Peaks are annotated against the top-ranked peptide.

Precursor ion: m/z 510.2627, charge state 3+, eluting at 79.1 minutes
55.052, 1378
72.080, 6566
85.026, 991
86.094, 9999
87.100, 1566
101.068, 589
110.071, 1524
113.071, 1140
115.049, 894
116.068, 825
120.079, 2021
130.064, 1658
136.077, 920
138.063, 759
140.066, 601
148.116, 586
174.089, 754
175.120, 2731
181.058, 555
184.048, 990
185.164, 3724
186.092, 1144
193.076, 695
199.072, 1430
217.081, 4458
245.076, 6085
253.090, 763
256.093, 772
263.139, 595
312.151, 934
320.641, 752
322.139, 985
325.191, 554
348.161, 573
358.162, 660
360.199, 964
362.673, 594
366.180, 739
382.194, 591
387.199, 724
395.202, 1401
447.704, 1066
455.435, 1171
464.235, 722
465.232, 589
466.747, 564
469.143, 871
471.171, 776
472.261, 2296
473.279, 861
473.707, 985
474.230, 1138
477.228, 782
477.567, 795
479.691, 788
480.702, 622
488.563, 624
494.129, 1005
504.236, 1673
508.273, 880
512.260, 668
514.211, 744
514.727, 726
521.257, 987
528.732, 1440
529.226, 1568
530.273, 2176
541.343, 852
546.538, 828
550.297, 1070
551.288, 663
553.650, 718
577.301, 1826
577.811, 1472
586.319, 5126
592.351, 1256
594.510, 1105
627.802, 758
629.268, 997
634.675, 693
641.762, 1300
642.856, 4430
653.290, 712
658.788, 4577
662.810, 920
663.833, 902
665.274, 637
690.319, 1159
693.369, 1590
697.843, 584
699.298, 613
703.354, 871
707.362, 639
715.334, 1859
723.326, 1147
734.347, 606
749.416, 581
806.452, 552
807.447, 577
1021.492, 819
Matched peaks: {"y1 +R": 175.120, "y3 +GY": 395.202, "y6 +ANL": 693.369, "y7 +L": 806.452, "y8^2 +H": 472.261, "y10^2 +LD": 586.319, "y11^2 +I": 642.856, "b2 +DE": 245.076, "b3 +I": 358.162, "b6 +LDH": 723.326, "b9 +LAN": 1021.492, "y9-17^2": 521.257, "y10-18^2": 577.301, "y10-17^2": 577.811, "a2": 217.081, "int. LDH": 366.180, "imm(L/I)": 86.094, "imm(H)": 110.071, "imm(Y)": 136.077}
Proposed peptide: DEILDHLANLGYR
Conf.: very high, 99%
Other contenders: none
Modified residues: none | Formula: C67H105N19O22 | Calculated mass: 1527.7682 Da | Intensity explained: 36% | Cleavages seen: 8 of 12 | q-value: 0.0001

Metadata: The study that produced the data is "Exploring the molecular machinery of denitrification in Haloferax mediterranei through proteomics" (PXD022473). The origin of the sample is Haloferax mediterranei ATCC 33500. Recorded for this sample: strain: R-4 (ATCC 33500); material: membrane fraction (detergent micelles); genotype: wild type; treatment: anaerobic with 50 mM nitrate (denitrifying); time: 6 days anaerobic incubation; medium: 20% salt water with 0.5% yeast extract; extract: Triton X-100 solubilised membrane proteins; method: reversed-phase peptide LC, positive ESI QTOF, Auto MS/MS. The digest was prepared with trypsin. The fragmentation method was CID.